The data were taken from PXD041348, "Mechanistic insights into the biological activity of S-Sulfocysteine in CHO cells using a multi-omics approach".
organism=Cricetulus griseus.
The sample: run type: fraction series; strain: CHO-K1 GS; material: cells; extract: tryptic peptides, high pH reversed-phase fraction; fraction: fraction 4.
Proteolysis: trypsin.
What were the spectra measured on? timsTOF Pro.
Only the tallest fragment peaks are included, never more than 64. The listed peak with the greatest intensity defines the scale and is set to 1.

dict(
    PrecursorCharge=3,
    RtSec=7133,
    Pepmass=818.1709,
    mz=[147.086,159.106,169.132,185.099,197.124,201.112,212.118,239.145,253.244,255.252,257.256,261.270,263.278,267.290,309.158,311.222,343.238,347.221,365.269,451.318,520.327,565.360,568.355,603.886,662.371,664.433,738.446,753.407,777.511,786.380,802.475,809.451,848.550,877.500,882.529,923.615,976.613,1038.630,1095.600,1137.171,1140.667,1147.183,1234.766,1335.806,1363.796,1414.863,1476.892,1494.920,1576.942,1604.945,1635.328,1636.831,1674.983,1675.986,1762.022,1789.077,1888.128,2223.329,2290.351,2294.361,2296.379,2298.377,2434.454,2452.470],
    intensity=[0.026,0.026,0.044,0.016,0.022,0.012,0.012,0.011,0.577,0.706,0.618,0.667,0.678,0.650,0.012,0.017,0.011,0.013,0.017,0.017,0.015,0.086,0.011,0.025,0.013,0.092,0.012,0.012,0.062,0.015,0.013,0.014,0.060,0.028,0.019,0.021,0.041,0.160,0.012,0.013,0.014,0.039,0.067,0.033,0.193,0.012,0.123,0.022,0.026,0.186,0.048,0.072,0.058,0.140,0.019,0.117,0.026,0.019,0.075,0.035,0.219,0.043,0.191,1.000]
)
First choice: [TMTpro]-SVK[TMTpro]DPVEIQALVNK[TMTpro]
Reliability: confident, 99%
Not ruled out: none close
PTMs: a TMTpro tag on the N-terminus, a TMTpro tag on K3 and a TMTpro tag on K14; Calculated monoisotopic mass: 2451.4882 Da; Precursor error: +1.1 ppm; Explained intensity: 19%; Bonds covered: 11 of 13; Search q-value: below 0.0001; Precursor neutral mass: 2451.491 Da; Stretches of unproven order: S1-K3
Peaks accounted for:
451.32 → y1
565.36 → y2
664.43 → y3
777.51 → y4
848.55 → y5
976.61 → y6
1414.86 → y10
923.62 → b3
1038.63 → b4
568.36 → b5 2+
1234.77 → b6
1363.80 → b7
1476.89 → b8
1604.95 → b9
1675.99 → b10
1789.08 → b11
1888.13 → b12
1335.81 → a7
1576.94 → a9